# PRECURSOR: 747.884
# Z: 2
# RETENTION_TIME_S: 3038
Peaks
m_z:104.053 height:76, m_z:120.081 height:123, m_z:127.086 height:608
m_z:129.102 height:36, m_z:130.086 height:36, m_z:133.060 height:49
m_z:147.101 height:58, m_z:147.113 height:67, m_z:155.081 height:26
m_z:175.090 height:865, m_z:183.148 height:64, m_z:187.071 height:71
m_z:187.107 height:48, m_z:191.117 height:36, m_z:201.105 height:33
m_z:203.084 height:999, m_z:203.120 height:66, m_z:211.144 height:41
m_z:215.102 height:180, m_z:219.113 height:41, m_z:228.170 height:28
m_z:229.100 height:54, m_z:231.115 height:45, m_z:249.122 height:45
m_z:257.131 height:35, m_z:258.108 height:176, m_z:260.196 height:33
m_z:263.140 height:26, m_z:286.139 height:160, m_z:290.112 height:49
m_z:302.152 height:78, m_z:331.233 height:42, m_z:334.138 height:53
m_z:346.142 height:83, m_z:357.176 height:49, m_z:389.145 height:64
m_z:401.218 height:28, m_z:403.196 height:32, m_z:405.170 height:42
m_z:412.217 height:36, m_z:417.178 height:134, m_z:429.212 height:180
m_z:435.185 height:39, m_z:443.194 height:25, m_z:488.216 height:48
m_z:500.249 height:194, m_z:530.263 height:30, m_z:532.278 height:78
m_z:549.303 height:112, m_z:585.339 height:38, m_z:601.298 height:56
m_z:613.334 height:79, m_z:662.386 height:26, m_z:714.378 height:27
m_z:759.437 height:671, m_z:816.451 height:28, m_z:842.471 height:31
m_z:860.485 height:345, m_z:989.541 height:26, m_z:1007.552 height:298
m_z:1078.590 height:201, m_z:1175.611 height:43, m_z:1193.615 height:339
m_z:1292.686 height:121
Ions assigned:
y1+ +K: 147.113
y2+ +L: 260.196
y3+ +A: 331.233
y4+ +W[Dioxidation]: 549.303
y5+ +I: 662.386
y6+ +P: 759.437
y7+ +T: 860.485
y8+ +F: 1007.552
y9+ +A: 1078.590
y10+ +D: 1193.615
y11+ +V: 1292.686
b2+ +AM: 203.084
b3+ +V: 302.152
b4+ +D: 417.178
b5+ +A: 488.216
y1-H2O+: 129.102
y1-NH3+: 130.086
y4-NH3+: 532.278
y7-H2O+: 842.471
y8-H2O+: 989.541
y10-H2O+: 1175.611
a2+: 175.090
PI-CO internal: 183.148
DA internal: 187.071
VD-CO internal: 187.107
AF-CO internal: 191.117
MV-CO internal: 203.120
PI internal: 211.144
VD internal: 215.102
AF internal: 219.113
MV internal: 231.115
FT internal: 249.122
VDA internal: 286.139
W[Dioxidation]A internal: 290.112
DAF internal: 334.138
MVD internal: 346.142
IW[Dioxidation]A internal: 403.196
PIW[Dioxidation] internal: 429.212
DAFT internal: 435.185
PIW[Dioxidation]A internal: 500.249
PIW[Dioxidation]AL internal: 613.334
Imm-M: 104.053
Imm-F: 120.081
Possible identities:
#1 AMVDAFTPIW[Dioxidation]ALK (very likely)
Molecular formula: C70H107N15O19S
Theoretical neutral mass: 1493.7588 Da
Share of listed intensity explained: 81%
Bond coverage: 11 of 12
Order taken from the database: A1-M2

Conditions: Cleaved with trypsin. Acquisition: HCD on Q Exactive HF.